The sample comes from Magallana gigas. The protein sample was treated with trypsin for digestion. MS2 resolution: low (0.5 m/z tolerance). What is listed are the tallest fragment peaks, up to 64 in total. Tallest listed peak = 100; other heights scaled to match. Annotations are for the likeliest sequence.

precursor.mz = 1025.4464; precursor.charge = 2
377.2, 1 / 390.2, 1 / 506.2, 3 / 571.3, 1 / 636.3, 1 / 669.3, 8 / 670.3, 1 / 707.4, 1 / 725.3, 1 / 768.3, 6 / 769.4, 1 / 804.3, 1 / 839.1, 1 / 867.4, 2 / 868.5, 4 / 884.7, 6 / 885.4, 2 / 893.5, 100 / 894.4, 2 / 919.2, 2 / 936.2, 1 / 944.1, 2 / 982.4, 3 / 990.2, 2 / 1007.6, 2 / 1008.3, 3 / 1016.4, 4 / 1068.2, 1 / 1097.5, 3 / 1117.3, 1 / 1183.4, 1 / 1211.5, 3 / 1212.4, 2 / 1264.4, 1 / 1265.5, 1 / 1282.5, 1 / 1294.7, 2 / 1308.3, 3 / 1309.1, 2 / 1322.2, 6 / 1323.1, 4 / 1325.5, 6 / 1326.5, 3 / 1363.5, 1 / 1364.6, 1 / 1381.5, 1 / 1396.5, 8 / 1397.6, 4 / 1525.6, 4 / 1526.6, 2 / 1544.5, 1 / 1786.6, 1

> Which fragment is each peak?
506.2 = y4, 669.3 = y5 +Y, 768.3 = y6 +V, 867.4 = y7 +V, 982.4 = y8 +D, 1097.5 = y9 +D, 1211.5 = y10 +N, 1325.5 = y11 +N, 1396.5 = y12 +A, 1525.6 = y13 +E, 893.5 = y15^2+ +PY, 944.1 = y16^2+ +T, 725.3 = b6, 1183.4 = b10, 1282.5 = b11 +V, 636.3 = b5-18, 1264.4 = b11-18, 1363.5 = b12-18, 1016.4 = precursor-18^2+, 670.3 = y5 iso1, 769.4 = y6 iso1, 1212.4 = y10 iso1, 1326.5 = y11 iso1, 1397.6 = y12 iso1

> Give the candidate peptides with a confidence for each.
YTPYEANNDDVVYEMAR (99%)

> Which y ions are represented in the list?
y4, y5, y6, y7, y8, y9, y10, y11, y12, y13, y15 and y16.

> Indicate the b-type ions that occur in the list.
b6, b10 and b11.

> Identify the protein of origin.
Tetraspanin (A0A8W8NGM1), residues 278 to 294; number of other genes with the same peptide: 2.

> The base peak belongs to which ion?
At m/z 893.5: y15^2+, corresponding to the last 15 residues (PYEANNDDVVYEMAR), charge 2+.